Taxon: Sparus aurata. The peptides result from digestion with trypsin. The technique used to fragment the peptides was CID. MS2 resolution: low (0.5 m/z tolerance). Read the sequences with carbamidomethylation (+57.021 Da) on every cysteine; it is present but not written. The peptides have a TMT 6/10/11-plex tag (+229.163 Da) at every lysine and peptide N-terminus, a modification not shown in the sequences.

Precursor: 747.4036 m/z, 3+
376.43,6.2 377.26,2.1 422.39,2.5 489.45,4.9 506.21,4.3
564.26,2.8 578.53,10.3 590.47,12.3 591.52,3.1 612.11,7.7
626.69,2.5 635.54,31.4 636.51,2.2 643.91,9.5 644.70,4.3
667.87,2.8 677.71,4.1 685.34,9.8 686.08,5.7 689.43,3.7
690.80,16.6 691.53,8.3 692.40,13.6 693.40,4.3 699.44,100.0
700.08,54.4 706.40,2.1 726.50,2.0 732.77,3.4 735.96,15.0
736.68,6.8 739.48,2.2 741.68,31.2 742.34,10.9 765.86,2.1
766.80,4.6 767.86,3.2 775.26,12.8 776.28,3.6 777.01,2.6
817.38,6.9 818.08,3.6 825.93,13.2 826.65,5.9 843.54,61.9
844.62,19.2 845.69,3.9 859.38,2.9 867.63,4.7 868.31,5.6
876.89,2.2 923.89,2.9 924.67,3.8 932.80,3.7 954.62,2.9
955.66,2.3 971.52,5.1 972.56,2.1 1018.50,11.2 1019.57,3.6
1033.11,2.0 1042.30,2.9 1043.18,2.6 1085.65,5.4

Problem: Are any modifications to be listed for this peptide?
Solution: Negative.

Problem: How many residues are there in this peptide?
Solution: 16 residues.

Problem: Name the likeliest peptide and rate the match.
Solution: FEGEPTQHNQPGVTLK
Reliability: near certain, 99%

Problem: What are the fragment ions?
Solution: {"b10 2+": 699.44, "y6": 843.54, "b9 2+": 635.54, "prec-H2O 3+": 741.68, "y6 M+1": 844.62, "b10-H2O 2+ or b10-NH3 2+": 690.80, "b4": 692.40, "b13 2+": 825.93, "y12 2+": 775.26, "y3": 590.47, "b7": 1018.50, "b8 2+": 578.53, "y9 2+": 612.11, "y1": 376.43, "y8": 1085.65, "y7": 971.52, "y2": 489.45, "b2": 506.21, "b4 M+1": 693.40, "y4": 689.43, "b7 M+1": 1019.57, "y3 M+1": 591.52, "y7 M+1": 972.56}

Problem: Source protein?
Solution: NFKB repressing factor (NKRF, A0A671X553), residues 67 to 82.